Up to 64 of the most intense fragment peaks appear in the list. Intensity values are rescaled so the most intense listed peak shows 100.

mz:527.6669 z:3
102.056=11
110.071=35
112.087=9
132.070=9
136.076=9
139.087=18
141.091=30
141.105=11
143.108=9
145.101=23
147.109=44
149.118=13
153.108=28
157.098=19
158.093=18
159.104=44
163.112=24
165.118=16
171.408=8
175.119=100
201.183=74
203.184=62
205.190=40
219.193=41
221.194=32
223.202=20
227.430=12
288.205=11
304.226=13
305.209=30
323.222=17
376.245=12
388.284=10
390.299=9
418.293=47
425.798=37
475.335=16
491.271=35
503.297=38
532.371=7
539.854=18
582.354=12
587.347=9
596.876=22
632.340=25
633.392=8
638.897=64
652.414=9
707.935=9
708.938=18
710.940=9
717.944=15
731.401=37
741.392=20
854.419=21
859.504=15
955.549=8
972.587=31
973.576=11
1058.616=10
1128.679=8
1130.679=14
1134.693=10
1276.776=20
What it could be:
  (+304.21)-LK(+304.21)VENTIR, probability 99%
Chemical formula: C56[13C]14H125N19[15N]2O19; Precursor error: -5.2 ppm; Cleavages seen: 7 of 7; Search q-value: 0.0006; Source protein: RNA polymerase-associated protein LEO1 (LEO1, A0A452EKI6); Location: 416-423; Species: Capra hircus; Observed mass: 1579.979 Da; Order taken from the database: none
Ion assignments: 175.119 y1, 288.205 y2, 503.297 y4, 632.340 y5, 731.401 y6, 582.354 y7++, 418.293 b1, 425.798 b2++, 475.335 b3++, 539.854 b4++, 596.876 b5++, 158.093 y1-NH3, 1276.776 b6-NH3, 638.897 b6-NH3++, 390.299 a1, 102.056 imm(E), 112.087 imm(R-NH3), 305.209 whole tag

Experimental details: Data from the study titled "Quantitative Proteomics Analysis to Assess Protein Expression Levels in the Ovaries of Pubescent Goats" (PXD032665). Species: Capra hircus. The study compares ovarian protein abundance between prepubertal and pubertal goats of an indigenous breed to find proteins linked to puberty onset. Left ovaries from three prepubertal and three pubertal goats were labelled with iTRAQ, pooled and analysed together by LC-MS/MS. Conditions of this sample: strain: Anhui white goat; material: ovary; itraq mix: prepubertal and pubertal ovaries. The digestion used trypsin. MS instrument: Q Exactive HF.